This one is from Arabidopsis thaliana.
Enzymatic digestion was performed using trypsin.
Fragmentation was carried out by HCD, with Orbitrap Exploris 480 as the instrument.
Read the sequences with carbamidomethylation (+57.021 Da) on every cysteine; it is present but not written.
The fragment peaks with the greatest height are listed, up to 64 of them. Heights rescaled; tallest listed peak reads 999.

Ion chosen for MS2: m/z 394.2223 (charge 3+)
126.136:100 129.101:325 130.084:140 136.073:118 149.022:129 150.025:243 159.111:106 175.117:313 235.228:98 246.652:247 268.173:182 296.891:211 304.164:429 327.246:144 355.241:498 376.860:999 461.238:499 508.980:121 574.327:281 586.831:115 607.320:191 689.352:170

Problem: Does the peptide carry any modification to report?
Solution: No modification to report.

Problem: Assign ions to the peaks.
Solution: 175.117 [y1], 461.238 [y4], 574.327 [y5], 689.352 [y6], 355.241 [b3], 246.652 [b4++], 607.320 [b5], 304.164 [b5++], 327.246 [a3]

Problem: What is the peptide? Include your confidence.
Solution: {"RVVHDLAQSR": 0.99}

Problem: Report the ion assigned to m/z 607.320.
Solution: The peak at m/z 607.320 is the ion b5, which here means the first 5 residues (RVVHD), charge 1+.

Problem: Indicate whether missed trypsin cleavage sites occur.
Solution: The peptide has 1, after R1.